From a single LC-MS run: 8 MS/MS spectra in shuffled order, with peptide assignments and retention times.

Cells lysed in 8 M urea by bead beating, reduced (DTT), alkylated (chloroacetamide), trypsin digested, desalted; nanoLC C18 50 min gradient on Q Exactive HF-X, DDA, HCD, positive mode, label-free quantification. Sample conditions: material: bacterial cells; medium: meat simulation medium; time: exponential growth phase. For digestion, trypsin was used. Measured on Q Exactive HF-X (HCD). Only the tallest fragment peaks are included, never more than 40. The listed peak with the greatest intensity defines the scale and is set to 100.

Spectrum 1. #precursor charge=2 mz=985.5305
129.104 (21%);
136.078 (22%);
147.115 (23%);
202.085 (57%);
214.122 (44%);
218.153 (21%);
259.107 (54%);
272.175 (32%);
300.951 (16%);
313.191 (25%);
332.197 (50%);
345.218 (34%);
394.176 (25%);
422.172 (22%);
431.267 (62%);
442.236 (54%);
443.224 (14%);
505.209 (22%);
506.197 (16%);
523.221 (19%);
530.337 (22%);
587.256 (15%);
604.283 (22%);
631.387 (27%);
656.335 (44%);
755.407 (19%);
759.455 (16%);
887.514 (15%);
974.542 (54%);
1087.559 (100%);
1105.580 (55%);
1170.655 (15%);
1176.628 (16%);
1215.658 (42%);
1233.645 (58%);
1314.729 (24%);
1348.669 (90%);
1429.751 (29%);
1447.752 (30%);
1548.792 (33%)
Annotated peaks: y1-18 (129.10), y1 (147.12), b2 (214.12), b3 (313.19), y3 (345.22), b4 (442.24), b6 (656.34), b7 (755.41), y10 (1087.56), y11 (1215.66), y12 (1314.73), y13 (1429.75)
Candidates, best first:
1. VNVEVDVKPTLGMENPTK, 99%
tR = 46.0 min

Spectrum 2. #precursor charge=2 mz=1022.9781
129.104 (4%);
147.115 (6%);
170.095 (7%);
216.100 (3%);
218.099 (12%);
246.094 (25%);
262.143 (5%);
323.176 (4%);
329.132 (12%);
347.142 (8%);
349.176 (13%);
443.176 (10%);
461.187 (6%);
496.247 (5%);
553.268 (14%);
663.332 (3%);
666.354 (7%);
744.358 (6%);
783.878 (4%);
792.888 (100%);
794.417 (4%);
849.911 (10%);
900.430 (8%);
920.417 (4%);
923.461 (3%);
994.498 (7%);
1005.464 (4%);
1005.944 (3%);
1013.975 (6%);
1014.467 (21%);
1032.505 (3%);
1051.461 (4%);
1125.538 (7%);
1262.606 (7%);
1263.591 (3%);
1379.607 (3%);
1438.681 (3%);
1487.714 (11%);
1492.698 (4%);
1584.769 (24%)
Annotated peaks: y1-18 (129.10), y1 (147.12), TN internal (216.10), a2 (218.10), b2 (246.09), y2 (262.14), PPQ internal (323.18), b3-18 (329.13), b3 (347.14), y3 (349.18), b4-18 (443.18), b4 (461.19), y4 (496.25), y5 (553.27), y6 (666.35), y13(2+) (744.36), y14-18(2+) (783.88), y14(2+) (792.89), y7 (794.42), y15(2+) (849.91), y16(2+) (900.43), b8 (920.42), y8 (923.46), y9 (994.50), precursor-18(2+) (1013.98), precursor-17(2+) (1014.47), b9 (1051.46), y10 (1125.54), y11 (1262.61), b12 (1379.61), y13 (1487.71), b13 (1492.70), y14 (1584.77)
Candidates, best first:
1. NMTNPPQHMAEQLGFSDK, 99%
tR = 45.2 min

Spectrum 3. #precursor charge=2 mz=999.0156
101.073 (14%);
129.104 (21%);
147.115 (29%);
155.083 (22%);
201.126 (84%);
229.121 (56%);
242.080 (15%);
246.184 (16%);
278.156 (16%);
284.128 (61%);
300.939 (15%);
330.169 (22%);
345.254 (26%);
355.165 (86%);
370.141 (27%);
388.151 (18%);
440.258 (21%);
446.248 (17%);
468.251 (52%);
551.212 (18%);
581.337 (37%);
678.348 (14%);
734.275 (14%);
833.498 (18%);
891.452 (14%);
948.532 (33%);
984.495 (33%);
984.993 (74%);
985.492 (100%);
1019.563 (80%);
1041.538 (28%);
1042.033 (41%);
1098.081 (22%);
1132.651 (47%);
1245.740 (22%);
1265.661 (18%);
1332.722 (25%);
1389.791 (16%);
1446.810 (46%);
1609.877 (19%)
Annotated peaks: Q immonium (101.07), y1-18 (129.10), y1 (147.12), b3-18 (242.08), y2 (246.18), y3 (345.25), b4-18 (370.14), b4 (388.15), b5 (551.21), b8-18 (734.28), y7 (833.50), y8 (948.53), y9 (1019.56), y10 (1132.65), y11 (1245.74), y13 (1389.79), y14 (1446.81), y15 (1609.88)
Candidates, best first:
1. DGSQYGGSLIADFNNIVVK, 99%
tR = 61.8 min

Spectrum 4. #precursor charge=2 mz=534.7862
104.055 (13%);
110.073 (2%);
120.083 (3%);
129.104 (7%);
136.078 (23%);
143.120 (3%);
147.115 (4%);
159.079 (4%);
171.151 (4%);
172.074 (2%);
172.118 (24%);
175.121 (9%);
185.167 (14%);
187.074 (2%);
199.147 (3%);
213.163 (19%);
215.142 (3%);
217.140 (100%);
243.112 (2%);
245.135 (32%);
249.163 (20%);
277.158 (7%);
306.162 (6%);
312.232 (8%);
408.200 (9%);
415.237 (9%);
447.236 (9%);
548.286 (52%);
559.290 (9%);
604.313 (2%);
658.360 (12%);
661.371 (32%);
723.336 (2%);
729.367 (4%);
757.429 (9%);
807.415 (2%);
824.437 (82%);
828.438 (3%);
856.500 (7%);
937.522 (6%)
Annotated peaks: M immonium (104.06), Y immonium (136.08), y1 (175.12), IT internal (215.14), a2 (217.14), b2 (245.14), IY-28 internal (249.16), IY internal (277.16), b3 (408.20), y4 (447.24), y5 (548.29), y6 (661.37), y7-17 (807.42), y7 (824.44), y8 (937.52)
Candidates, best first:
1. MIYITSNAR, 99%
Likely also present: VLVVVGSPGNK (2+, m/z 534.83): y1 (147.12), b2 (213.16), b3 (312.23), y4 (415.24), y6 (559.29), y7 (658.36), y8 (757.43), y9 (856.50)
tR = 39.9 min

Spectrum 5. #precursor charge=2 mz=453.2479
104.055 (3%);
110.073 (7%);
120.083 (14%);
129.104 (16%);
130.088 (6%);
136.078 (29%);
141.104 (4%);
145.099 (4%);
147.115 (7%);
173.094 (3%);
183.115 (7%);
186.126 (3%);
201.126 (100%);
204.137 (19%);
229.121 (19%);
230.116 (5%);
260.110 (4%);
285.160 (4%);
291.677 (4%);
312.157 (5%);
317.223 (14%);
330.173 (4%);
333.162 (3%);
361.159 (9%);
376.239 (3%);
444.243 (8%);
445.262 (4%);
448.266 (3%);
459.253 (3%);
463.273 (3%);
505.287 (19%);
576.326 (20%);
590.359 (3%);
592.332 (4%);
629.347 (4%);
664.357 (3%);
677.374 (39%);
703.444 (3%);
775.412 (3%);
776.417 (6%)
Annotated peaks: M immonium (104.06), y1-18 (129.10), y1-17 (130.09), TA-28 internal (145.10), y1 (147.12), TA internal (173.09), y2-18 (186.13), a2 (201.13), y2 (204.14), b2 (229.12), TAG internal (230.12), AGM internal (260.11), b3-18 (312.16), y3 (317.22), b3 (330.17), TAGM internal (361.16), precursor-18(2+) (444.24), y4 (448.27), y5 (505.29), y6 (576.33), y7 (677.37)
Candidates, best first:
1. DLTAGMIGK, 99%
tR = 42.8 min

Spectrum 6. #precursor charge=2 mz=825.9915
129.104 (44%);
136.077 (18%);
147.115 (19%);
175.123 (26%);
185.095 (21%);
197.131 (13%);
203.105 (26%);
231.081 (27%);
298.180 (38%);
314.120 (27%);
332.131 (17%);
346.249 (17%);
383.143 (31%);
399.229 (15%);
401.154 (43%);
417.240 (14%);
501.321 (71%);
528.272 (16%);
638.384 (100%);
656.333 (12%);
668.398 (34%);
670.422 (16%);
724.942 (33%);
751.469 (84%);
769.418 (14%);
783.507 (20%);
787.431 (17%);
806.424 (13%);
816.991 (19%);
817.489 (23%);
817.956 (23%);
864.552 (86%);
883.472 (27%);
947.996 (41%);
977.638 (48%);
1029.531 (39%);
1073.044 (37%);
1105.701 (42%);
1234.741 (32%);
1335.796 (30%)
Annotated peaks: y1 (175.12), b2-18 (185.10), b2 (203.11), b3-18 (298.18), b4-18 (399.23), b4 (417.24), y5 (501.32), b5-18 (528.27), y6 (638.38), b6-18 (656.33), y12(2+) (668.40), y13(2+) (724.94), y7 (751.47), b7-18 (769.42), b7 (787.43), precursor-18(2+) (816.99), precursor-18(2+) isotope (817.49), y8 (864.55), y9 (977.64), y10 (1105.70), y11 (1234.74), y12 (1335.80)
Candidates, best first:
1. TTLTEQLLLHGGVIR, 99%
tR = 53.8 min

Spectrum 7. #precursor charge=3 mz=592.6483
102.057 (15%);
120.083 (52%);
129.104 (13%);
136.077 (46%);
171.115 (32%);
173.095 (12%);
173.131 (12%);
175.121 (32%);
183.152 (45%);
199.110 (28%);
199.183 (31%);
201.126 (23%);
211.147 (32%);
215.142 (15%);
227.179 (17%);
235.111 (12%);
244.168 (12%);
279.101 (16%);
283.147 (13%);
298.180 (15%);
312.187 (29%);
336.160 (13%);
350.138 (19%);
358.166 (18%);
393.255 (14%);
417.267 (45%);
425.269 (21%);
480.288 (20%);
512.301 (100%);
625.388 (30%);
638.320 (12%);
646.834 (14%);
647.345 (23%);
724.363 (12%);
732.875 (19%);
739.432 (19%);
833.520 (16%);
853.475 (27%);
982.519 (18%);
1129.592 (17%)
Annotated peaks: E immonium (102.06), F immonium (120.08), Y immonium (136.08), a2 (171.12), TA internal (173.10), LS-28 internal (173.13), y1 (175.12), PI-28 internal (183.15), b2 (199.11), LS internal (201.13), PI internal (211.15), IT internal (215.14), AY internal (235.11), TAY internal (336.16), y3 (425.27), y4 (512.30), y5 (625.39), y10-17(2+) (638.32), y10(2+) (646.83), b6 (647.35), y12-17(2+) (724.36), y12(2+) (732.88), y6 (739.43), y7 (853.48), y8 (982.52), y9 (1129.59)
Candidates, best first:
1. TPITAYFENNLSLHR, 99%
tR = 53.4 min

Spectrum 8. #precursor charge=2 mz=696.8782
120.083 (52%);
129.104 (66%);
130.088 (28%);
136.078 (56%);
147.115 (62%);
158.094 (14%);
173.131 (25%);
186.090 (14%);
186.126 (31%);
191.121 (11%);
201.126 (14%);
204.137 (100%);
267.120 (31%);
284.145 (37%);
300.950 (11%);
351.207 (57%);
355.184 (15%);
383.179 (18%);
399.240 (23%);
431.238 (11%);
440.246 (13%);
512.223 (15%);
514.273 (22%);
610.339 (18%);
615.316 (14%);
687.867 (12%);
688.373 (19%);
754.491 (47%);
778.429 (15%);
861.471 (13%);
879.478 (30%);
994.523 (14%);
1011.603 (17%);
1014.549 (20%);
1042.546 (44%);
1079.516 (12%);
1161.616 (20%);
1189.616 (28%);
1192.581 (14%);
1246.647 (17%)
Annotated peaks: F immonium (120.08), y1-18 (129.10), y1-17 (130.09), Y immonium (136.08), y1 (147.12), y2-18 (186.13), y2 (204.14), y3 (351.21), b3 (399.24), b8-18(2+) (431.24), b8(2+) (440.25), y4 (514.27), b5 (610.34), y5 (615.32), precursor-18(2+) (687.87), precursor-18(2+) isotope (688.37), b7 (778.43), b8-18 (861.47), b8 (879.48), a9 (1014.55), b9 (1042.55), a10 (1161.62), b10 (1189.62), b11 (1246.65)
Candidates, best first:
1. LERPNPATYFGK, 99%
tR = 41.2 min